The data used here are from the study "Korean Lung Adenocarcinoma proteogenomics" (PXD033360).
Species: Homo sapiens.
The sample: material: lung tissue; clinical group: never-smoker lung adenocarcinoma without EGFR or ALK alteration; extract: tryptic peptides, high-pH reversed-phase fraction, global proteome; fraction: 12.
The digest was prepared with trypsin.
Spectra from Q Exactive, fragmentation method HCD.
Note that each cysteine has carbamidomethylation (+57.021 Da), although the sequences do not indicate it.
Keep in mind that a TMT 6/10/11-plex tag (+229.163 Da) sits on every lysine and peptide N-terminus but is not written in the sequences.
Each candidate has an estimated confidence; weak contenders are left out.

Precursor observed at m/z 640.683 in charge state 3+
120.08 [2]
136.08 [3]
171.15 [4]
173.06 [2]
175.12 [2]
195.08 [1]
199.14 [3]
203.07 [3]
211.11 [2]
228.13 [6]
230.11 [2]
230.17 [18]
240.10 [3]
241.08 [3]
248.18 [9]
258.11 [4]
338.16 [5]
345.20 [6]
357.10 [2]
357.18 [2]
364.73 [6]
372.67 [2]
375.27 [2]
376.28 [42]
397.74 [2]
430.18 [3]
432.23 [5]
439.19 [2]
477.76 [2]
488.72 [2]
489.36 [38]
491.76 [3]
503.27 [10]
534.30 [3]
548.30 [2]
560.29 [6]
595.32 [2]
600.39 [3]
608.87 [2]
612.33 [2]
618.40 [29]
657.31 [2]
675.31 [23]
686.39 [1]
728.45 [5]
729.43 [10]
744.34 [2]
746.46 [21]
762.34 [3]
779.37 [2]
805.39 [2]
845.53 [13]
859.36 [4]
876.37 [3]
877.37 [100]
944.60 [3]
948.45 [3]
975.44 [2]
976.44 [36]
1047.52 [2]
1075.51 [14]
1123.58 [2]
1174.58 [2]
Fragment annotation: 376.28 y1 +K; 489.36 y2 +L; 618.40 y3 +E; 746.46 y4 +Q; 845.53 y5 +V; 944.60 y6 +V; 345.20 b1 +D; 432.23 b2 +S; 503.27 b3 +A; 560.29 b4 +G; 675.31 b5 +D; 762.34 b6 +S; 877.37 b7 +D; 976.44 b8 +V; 1075.51 b9 +V; 1174.58 b10 +V; 600.39 y3-H2O; 728.45 y4-H2O; 729.43 y4-NH3; 364.73 y4-H2O++; 657.31 b5-H2O; 744.34 b6-H2O; 859.36 b7-H2O; 948.45 a8; 1047.52 a9; 171.15 internal-VV-CO; 173.06 internal-GD; 199.14 internal-VV; 203.07 internal-DS; 228.13 internal-VQ; 230.11 internal-QE-CO; 240.10 internal-QE-H2O; 258.11 internal-QE; 357.18 internal-VQE; 230.17 intact tag
Candidate sequences:
1. DSAGDSDVVVQELK (near certain, 99%)
Modifications: only the fixed ones; Elemental formula: C76[13C]8H140N18[15N]2O30; Bond coverage: 13 of 13; Source protein: Acetyl-coenzyme A synthetase 2-like, mitochondrial (ACSS1, Q9NUB1); Taxon: Homo sapiens